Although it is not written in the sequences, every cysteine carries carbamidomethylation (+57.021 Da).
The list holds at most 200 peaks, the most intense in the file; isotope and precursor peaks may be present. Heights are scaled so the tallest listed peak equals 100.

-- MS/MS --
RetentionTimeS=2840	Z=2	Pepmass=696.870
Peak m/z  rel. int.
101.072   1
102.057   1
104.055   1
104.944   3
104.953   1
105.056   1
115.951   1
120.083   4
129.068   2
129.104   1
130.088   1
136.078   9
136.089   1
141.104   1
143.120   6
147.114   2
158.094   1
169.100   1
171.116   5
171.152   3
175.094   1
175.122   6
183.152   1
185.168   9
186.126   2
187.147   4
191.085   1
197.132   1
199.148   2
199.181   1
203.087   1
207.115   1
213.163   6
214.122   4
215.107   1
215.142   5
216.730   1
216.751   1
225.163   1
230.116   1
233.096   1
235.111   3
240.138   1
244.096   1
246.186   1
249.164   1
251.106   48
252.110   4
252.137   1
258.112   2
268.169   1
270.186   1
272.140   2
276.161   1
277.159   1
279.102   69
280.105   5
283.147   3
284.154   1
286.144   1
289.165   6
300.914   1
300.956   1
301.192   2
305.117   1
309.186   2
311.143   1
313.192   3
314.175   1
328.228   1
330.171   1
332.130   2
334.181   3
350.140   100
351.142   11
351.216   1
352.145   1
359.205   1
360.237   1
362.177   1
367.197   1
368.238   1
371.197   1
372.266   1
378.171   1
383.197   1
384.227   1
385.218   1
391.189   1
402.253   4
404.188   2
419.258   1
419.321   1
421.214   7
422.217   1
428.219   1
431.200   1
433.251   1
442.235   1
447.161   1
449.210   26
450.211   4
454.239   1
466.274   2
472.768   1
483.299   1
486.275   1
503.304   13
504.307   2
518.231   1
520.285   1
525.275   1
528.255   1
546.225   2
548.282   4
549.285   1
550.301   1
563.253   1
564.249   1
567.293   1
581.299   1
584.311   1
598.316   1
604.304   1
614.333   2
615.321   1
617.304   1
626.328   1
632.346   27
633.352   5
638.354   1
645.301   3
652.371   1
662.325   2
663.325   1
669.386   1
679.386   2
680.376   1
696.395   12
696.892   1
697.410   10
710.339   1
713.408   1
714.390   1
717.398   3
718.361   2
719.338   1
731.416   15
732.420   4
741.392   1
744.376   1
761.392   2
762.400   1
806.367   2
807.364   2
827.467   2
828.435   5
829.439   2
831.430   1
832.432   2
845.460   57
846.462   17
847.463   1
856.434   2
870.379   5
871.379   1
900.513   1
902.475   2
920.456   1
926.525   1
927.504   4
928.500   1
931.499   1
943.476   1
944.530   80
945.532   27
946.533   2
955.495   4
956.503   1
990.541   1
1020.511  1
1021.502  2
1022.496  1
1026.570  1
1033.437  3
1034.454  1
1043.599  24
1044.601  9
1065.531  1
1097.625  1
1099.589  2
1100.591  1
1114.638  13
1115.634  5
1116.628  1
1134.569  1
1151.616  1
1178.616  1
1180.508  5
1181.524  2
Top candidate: DYAVVNVETLNR 0.99
Modifications: none
Monoisotopic mass: 1391.7045 Da
Share of listed intensity explained: 78%
Bonds covered: 10 of 11
Precursor neutral mass: 1391.725 Da
Stretches of unproven order: D1-Y2
Explained peaks:
175.122  y(1)
289.165  y(2)
402.253  y(3)
503.304  y(4)
632.346  y(5)
731.416  y(6)
845.460  y(7)
944.530  y(8)
472.768  y(8)++
1043.599  y(9)
1114.638  y(10)
279.102  b(2)
350.140  b(3)
449.210  b(4)
548.282  b(5)
662.325  b(6)
761.392  b(7)
158.094  y(1)-NH3
272.140  y(2)-NH3
486.275  y(4)-NH3
614.333  y(5)-H2O
615.321  y(5)-NH3
713.408  y(6)-H2O
714.390  y(6)-NH3
828.435  y(7)-NH3
926.525  y(8)-H2O
927.504  y(8)-NH3
1026.570  y(9)-NH3
332.130  b(3)-H2O
431.200  b(4)-H2O
645.301  b(6)-NH3
251.106  a(2)
421.214  a(4)
520.285  a(5)
143.120  internal-AV-CO
171.116  internal-AV
171.152  internal-VV-CO
186.126  internal-VN-CO
199.148  internal-VV
207.115  internal-YA-CO
214.122  internal-VN
235.111  internal-YA
270.186  internal-AVV
313.192  internal-VVN
330.171  internal-VET
334.181  internal-YAV
384.227  internal-AVVN
433.251  internal-YAVV
442.235  internal-VNVE
102.057  Imm-E
136.078  Imm-Y
252.110  a(2) M+1
280.105  b(2) M+1
351.142  b(3) M+1
352.145  b(3) M+2
422.217  a(4) M+1
450.211  b(4) M+1
504.307  y(4) M+1
549.285  b(5) M+1
633.352  y(5) M+1
663.325  b(6) M+1
732.420  y(6) M+1
762.400  b(7) M+1
829.439  y(7)-NH3 M+1
846.462  y(7) M+1
847.463  y(7) M+2
928.500  y(8)-NH3 M+1
945.532  y(8) M+1
946.533  y(8) M+2
1044.601  y(9) M+1
1115.634  y(10) M+1
1116.628  y(10) M+2
Probable co-eluting peptide: TLLYAINGGVDEK, 2+, precursor 696.88. Ions: y(1) 147.114, b(2) 215.142, y(2) 276.161, b(3) 328.228, y(3) 391.189, y(6) 604.304, y(8) 831.430, y(9) 902.475, y(10) 1065.531, y(11) 1178.616

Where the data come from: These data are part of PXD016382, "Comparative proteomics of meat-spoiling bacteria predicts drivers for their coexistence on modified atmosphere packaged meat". Experimental condition: material: bacterial cells; medium: meat simulation medium; time: exponential growth phase. The peptides come from proteins digested with trypsin. The mass spectrometer used was Q Exactive HF-X, with HCD as the fragmentation method.